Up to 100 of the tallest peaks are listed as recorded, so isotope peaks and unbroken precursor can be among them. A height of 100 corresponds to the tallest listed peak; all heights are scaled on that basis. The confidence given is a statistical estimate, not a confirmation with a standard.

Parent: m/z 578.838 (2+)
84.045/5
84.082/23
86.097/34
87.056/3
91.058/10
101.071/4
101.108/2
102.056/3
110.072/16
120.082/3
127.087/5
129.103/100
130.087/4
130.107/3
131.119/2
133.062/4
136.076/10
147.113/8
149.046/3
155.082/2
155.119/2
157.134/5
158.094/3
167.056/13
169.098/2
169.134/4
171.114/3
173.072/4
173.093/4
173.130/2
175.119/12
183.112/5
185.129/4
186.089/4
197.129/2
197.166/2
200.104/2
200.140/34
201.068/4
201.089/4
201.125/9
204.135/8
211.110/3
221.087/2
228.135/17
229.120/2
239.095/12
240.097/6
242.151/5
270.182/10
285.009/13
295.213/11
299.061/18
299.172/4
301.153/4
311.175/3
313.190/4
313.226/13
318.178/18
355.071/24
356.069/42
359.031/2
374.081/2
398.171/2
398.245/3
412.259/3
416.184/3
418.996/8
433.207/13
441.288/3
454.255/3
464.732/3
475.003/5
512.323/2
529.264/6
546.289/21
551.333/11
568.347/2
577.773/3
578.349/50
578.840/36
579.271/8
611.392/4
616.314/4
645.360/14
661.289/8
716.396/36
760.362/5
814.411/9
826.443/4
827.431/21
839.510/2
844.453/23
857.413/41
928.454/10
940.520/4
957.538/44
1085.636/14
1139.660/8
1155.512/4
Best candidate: AKLQAVLDNGK (prob. 0.99)
Molecular formula: C50H89N15O16
Backbone bonds with an ion: 10 of 10
Order taken from the database: none
Fragment matches: 147.113 -> y1; 204.135 -> y2; 318.178 -> y3; 433.207 -> y4; 546.289 -> y5; 645.360 -> y6; 716.396 -> y7; 844.453 -> y8; 957.538 -> y9; 1085.636 -> y10; 200.140 -> b2; 313.226 -> b3; 441.288 -> b4; 512.323 -> b5; 611.392 -> b6; 839.510 -> b8; 129.103 -> y1-H2O; 130.087 -> y1-NH3; 301.153 -> y3-NH3; 416.184 -> y4-NH3; 529.264 -> y5-NH3; 826.443 -> y8-H2O; 827.431 -> y8-NH3; 940.520 -> y9-NH3; 183.112 -> b2-NH3; 295.213 -> b3-H2O; 578.840 -> parent++; 299.172 -> QAV internal; 313.190 -> LQA internal; 412.259 -> LQAV internal; 84.045 -> Q-NH3 immonium; 84.082 -> K-NH3 immonium; 86.097 -> L/I immonium; 87.056 -> N immonium; 101.071 -> Q immonium; 101.108 -> K immonium; 130.107 -> y1-H2O isotope

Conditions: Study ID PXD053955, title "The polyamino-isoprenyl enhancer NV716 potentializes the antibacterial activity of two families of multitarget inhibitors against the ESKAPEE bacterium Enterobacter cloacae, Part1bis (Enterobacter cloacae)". Taxonomy: Enterobacter cloacae. Experimental condition: strain: ATCC 23355; material: cell lysate; extract: streptavidin enrichment of click-labelled proteins. Digest: trypsin. Instrument: Q Exactive Plus. Peaks come from MaxQuant's processed lists, in which most multiply charged fragments are given as 1+.